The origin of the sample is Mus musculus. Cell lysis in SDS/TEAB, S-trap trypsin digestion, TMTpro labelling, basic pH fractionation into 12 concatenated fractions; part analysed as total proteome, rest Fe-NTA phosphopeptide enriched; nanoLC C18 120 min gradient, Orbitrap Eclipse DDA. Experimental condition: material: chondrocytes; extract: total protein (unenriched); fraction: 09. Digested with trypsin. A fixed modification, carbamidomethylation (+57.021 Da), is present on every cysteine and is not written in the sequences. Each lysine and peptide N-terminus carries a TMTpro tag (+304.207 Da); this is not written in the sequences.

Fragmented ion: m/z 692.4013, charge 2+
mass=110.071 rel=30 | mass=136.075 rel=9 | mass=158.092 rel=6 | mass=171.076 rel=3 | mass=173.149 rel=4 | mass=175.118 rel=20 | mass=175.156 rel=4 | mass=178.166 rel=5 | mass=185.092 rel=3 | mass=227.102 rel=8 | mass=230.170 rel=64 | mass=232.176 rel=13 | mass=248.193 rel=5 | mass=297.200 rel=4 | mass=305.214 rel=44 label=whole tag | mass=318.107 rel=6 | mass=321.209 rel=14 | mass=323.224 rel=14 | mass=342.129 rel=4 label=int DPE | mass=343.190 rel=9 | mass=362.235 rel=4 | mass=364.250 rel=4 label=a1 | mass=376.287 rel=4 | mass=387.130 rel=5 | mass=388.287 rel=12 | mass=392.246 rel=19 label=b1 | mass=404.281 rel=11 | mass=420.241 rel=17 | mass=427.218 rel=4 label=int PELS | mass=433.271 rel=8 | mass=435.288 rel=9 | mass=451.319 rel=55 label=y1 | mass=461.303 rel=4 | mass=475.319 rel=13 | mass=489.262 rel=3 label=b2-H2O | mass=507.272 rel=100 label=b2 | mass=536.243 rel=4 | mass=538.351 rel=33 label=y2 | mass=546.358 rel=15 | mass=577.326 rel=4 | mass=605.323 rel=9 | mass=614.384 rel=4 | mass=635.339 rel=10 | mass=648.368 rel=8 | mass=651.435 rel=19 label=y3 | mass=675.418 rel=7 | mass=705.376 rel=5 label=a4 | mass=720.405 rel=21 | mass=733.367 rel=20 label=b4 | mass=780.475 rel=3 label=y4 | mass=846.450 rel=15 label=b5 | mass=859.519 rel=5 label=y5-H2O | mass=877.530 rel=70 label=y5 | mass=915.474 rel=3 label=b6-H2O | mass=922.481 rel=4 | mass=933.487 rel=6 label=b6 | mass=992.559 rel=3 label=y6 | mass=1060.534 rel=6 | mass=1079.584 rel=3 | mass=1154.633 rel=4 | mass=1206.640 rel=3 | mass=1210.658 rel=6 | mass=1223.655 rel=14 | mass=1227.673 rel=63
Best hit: SDPELSK - 0.99
Modified residues: only the fixed ones; Chemical formula: C48[13C]14H104N10[15N]4O20; Precursor error: -1.6 ppm; Protein's organism: Mus musculus